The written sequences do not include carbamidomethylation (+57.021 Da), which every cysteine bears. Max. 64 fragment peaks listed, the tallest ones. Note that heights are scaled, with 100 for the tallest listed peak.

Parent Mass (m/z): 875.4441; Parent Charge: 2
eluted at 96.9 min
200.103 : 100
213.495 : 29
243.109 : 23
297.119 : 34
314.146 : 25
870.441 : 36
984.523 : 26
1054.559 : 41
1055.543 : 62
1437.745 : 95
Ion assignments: 200.103 b2, 243.109 int(QN), 297.119 b3-NH3, 314.146 b3, 870.441 y7, 1054.559 y9
Sequence: AQNPDAVAIVSFDQFK (strong, 90%)
Modifications: none | Elemental formula: C79H120N20O25 | Error: +0.2 ppm | Share of listed intensity explained: 55% | Backbone bonds with an ion: 4 of 15 | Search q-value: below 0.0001 | Order not fixed by the main ion series: A1-Q2, P4-V7, A8-I9, V10-K16

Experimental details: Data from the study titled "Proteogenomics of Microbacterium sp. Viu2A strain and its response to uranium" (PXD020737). The sample is from Microbacterium sp. Proteins separated briefly by SDS-PAGE, excised as polyacrylamide bands, trypsin-digested; peptides analysed by nanoLC-MS/MS on a Q Exactive HF with a 180-min gradient. Recorded for this sample: strain: Viu2A. Digestion of the proteins employed trypsin. The instrument in this experiment was Q Exactive HF.